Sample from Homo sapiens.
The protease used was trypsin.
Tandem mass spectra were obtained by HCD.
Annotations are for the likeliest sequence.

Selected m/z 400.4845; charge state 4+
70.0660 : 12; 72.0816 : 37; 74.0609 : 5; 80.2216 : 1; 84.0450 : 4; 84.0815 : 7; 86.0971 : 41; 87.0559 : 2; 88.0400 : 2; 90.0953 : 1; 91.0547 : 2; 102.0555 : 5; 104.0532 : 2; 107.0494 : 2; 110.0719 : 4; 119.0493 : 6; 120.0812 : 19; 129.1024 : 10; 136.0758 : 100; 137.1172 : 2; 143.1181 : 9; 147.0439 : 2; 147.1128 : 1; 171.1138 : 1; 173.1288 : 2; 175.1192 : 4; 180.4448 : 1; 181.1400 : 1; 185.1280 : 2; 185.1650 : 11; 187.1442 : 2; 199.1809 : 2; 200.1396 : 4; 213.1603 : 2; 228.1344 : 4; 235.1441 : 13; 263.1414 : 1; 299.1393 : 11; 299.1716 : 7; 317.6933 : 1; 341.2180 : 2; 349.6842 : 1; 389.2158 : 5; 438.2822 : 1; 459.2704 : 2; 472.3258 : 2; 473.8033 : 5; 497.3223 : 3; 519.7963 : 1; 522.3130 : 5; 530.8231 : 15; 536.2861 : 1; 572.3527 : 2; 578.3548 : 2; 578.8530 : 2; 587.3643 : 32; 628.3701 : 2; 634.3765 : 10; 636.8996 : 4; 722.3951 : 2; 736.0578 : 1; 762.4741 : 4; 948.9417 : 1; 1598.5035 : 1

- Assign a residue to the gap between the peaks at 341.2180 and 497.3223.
  The separation is 156.1043, consistent with arginine (R) at residue mass 156.1011.

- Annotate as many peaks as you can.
  P immonium = 70.0660; V immonium = 72.0816; y1++ = 74.0609; K-NH3 immonium = 84.0815; L/I immonium = 86.0971; N immonium = 87.0559; H immonium = 110.0719; y1-H2O = 129.1024; Y immonium = 136.0758; y1 = 147.1128; y3++ = 171.1138; int(AL) = 185.1280; int(VL-CO) = 185.1650; int(LN-CO) = 200.1396; int(VL) = 213.1603; int(LN) = 228.1344; int(YV-CO) = 235.1441; int(YV) = 263.1414; a2 = 299.1393; int(LNA) = 299.1716; y5++ = 317.6933; y3 = 341.2180; y7++ = 438.2822; y8++ = 473.8033; y4 = 497.3223; y9-NH3++ = 522.3130; y9++ = 530.8231; y10-NH3++ = 578.8530; y10++ = 587.3643; y5 = 634.3765; y11++ = 636.8996; y6 = 762.4741

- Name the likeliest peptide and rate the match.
  YYVLNALKHRPPK - firm

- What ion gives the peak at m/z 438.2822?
  m/z 438.2822 is labelled y7++, which refers to the last 7 residues (LKHRPPK), charge 2+.

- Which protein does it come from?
  Pre-mRNA-processing-splicing factor 8 (PRPF8, Q6P2Q9), residues 453 to 465.